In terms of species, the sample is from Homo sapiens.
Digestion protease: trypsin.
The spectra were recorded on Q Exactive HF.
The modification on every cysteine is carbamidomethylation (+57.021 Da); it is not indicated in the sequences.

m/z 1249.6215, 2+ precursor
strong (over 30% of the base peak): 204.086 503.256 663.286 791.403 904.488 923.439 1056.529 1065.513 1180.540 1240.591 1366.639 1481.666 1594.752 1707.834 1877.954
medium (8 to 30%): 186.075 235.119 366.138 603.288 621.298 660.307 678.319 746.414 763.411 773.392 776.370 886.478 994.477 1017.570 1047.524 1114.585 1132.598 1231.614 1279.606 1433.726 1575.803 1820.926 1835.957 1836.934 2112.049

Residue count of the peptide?
24 residues in total.

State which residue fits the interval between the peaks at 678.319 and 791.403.
gap=113.084; residue=leucine or isoleucine (L/I); residue mass=113.084

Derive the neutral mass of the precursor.
By the relation M = (m/z − 1.00728) × 2, M is 2497.228 Da.

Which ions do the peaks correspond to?
y5 = 503.256; y6 = 663.286; y7 = 776.370; y8 = 923.439; y9 = 994.477; y10 = 1065.513; y11 = 1180.540; y12 = 1279.606; y13 = 1366.639; y14 = 1481.666; y15 = 1594.752; y16 = 1707.834; y17 = 1820.926; y18 = 1877.954; y20 = 2112.049; y20(2+) = 1056.529; b6 = 621.298; b7 = 678.319; b8 = 791.403; b9 = 904.488; b10 = 1017.570; b11 = 1132.598; b14 = 1433.726; b16 = 1575.803; b18 = 1835.957; b6-H2O = 603.288; b7-H2O = 660.307; b8-H2O = 773.392; b9-H2O = 886.478; b11-H2O = 1114.585; a8 = 763.411; internal-PH = 235.119

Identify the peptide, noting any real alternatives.
EVGTPHGIILDSVDAAFICPGSSR
Posterior probability: 0.99
Alternatives: none found

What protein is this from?
Hemopexin (HPX, P02790), residues 348 to 371.

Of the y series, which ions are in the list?
y5, y6, y7, y8, y9, y10, y11, y12, y13, y14, y15, y16, y17, y18 and y20.